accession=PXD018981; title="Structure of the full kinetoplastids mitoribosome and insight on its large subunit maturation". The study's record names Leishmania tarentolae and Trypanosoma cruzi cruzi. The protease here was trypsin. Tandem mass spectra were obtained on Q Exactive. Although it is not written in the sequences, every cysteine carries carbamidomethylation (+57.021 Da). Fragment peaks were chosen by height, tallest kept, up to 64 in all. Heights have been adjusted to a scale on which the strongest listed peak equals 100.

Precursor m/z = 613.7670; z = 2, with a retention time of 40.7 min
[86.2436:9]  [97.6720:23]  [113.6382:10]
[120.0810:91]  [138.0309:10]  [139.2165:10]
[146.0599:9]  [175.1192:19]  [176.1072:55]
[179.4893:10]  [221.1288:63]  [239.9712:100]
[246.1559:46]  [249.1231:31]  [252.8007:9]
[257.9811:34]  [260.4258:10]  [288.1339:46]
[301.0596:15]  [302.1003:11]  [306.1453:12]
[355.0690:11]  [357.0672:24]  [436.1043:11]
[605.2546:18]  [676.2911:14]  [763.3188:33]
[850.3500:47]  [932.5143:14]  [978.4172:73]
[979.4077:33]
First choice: FTGASSAEDDAR
Match probability: 99%
Chemical formula: C49H75N15O22
Calculated monoisotopic mass: 1225.5211 Da
Precursor error: -1.4 ppm
Share of listed intensity explained: 56%
Source protein: tRNA/rRNA methyltransferase SpoU type domain-containing protein (LtaPh_3529100, A0A640KZ34)
Neutral mass: 1225.519 Da
Residues the ladder does not order: F1-T2, E8-D10
Fragment ions:
  175.12 y1
  246.16 y2
  605.25 y5
  676.29 y6
  763.32 y7
  850.35 y8
  978.42 y10
  249.12 b2
  306.15 b3
  288.13 b3-H2O
  221.13 a2
  302.10 int. DDA
  120.08 imm. F